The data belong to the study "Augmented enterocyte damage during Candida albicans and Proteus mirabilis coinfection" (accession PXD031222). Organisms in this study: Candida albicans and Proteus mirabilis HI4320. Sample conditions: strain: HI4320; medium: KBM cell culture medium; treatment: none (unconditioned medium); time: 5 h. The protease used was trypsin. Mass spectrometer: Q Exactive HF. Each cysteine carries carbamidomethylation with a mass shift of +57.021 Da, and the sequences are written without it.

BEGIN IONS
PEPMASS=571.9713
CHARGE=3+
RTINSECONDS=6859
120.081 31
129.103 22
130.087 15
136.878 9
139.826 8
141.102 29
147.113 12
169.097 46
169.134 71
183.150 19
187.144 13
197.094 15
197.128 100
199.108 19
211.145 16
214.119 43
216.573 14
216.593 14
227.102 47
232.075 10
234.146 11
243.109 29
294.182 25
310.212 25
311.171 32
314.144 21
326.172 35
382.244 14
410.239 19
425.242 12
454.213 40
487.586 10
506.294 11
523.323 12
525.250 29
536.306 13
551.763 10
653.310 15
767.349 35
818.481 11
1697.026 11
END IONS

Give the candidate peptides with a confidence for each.
VNPVIPEVVNQACFK
Certainty: very strong, 99%

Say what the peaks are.
147.113 y1
294.182 y2
454.213 y3
525.250 y4
653.310 y5
767.349 y6
214.119 b2
311.171 b3
410.239 b4
523.323 b5
129.103 y1-H2O
130.087 y1-NH3
197.094 b2-NH3
506.294 b5-NH3
382.244 a4
310.212 PVI internal
314.144 NQA internal
326.172 PEV internal
425.242 PEVV internal
536.306 PVIPE internal
120.081 immonium F

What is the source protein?
Aspartate ammonia-lyase (aspA, B4EXE5, Proteus mirabilis), residues 328 to 342.